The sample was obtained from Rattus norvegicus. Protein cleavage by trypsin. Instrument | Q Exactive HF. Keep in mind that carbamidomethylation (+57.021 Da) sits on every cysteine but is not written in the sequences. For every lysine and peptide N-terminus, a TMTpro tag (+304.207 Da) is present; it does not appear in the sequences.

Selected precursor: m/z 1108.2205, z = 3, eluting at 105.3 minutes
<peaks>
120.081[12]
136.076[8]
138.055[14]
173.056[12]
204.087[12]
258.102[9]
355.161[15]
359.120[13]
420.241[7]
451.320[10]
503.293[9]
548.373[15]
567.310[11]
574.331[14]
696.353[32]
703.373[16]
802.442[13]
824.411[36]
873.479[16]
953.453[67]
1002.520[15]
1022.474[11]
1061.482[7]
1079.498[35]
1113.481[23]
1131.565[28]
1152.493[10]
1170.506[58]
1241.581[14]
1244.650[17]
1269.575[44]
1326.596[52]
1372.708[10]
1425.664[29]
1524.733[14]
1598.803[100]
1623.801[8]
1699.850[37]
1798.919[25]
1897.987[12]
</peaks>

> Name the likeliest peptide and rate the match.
{"DFEQECGVGVVVTPEQIEEAVEATINR": "high, 99%"}

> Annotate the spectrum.
503.293 y4 | 574.331 y5 | 703.373 y6 | 802.442 y7 | 873.479 y8 | 1002.520 y9 | 1131.565 y10 | 1244.650 y11 | 1372.708 y12 | 1598.803 y14 | 1699.850 y15 | 1798.919 y16 | 1897.987 y17 | 420.241 b1 | 567.310 b2 | 696.353 b3 | 824.411 b4 | 953.453 b5 | 1113.481 b6 | 1170.506 b7 | 1269.575 b8 | 1326.596 b9 | 1425.664 b10 | 1524.733 b11 | 1623.801 b12 | 1152.493 b7-H2O | 1241.581 a8 | 355.161 int PEQ | 120.081 immonium F

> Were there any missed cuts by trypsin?
Missed cleavages: none.